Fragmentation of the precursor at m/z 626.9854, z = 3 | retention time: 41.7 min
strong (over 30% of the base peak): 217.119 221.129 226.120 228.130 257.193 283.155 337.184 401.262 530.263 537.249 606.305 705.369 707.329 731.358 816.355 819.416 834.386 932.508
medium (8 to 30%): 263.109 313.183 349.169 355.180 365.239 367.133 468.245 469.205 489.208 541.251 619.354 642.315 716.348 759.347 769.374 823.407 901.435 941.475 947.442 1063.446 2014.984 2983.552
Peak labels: y2-NH3+ at 217.119, a2+ at 221.129, y3+ at 349.169, y6+ at 606.305, y7+ at 705.369, b8-H2O+ at 816.355, y8+ at 819.416, y9+ at 932.508, b9+ at 947.442
Assignment: TFDIDANGILNVSAVDKS (prob. 90%)
Mass error: -1.4 ppm; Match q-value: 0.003; Source protein: Heat shock cognate 71 kDa protein (HSPA8, P11142); Organism: Homo sapiens; Stretches of unproven order: T1-I9, S13-V15, D16-S18

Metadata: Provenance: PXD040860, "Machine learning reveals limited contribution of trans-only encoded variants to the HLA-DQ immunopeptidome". Biological source: Homo sapiens. The sample: run type: fraction series; strain: IHW09090; material: HLA-homozygous B lymphoblastoid cells; medium: RPMI with 15% fetal bovine serum and sodium pyruvate; extract: HLA-DQ-bound peptides (SPVL3 antibody affinity eluate); fraction: RP-HPLC fraction 23. Proteolytic digestion was not part of the sample preparation. Mass spectrometer: TripleTOF 5600.